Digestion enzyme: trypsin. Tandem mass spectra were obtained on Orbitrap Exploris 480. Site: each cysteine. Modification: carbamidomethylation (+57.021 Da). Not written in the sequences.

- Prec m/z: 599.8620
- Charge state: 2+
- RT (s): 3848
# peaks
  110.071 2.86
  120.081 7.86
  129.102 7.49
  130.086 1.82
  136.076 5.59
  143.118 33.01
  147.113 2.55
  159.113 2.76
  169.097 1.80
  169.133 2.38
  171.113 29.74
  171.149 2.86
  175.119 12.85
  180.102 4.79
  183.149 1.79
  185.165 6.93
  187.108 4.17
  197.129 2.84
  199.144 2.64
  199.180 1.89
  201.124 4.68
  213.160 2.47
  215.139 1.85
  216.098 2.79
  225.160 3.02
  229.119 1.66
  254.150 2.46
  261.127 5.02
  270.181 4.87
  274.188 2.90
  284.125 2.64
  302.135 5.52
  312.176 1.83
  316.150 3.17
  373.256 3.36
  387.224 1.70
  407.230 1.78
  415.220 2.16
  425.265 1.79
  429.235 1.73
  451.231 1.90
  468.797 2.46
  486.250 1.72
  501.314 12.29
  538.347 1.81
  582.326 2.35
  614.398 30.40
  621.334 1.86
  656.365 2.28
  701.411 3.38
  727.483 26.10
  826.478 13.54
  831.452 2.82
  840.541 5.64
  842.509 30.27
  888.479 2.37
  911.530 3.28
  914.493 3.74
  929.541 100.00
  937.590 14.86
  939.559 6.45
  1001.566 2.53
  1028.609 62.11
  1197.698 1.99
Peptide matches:
1) AVVSDIIQVVR [99%]
Chemical formula: C53H95N15O16 | Monoisotopic mass: 1197.7081 Da | Bond coverage: 9 of 10 | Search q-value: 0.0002 | Measured neutral mass: 1197.709 Da | Specificity: one end was not made by the enzyme | Order not shown by the fragments: A1-V2
Identified fragments:
929.541: y8
1028.609: y9
143.118: a2
614.398: y5
842.509: y7
171.113: b2
727.483: y6
175.119: y1
501.314: y4
302.135: internal VSD
270.181: b3
201.124: internal DI-CO
187.108: internal VS
373.256: y3
911.530: y8-H2O
316.150: internal SDI
274.188: y2
171.149: internal VV-CO
159.113: internal VS-CO
199.144: internal VV
284.125: internal VSD-H2O
415.220: internal VSDI
169.097: internal VS-H2O
429.235: internal SDII
229.119: internal DI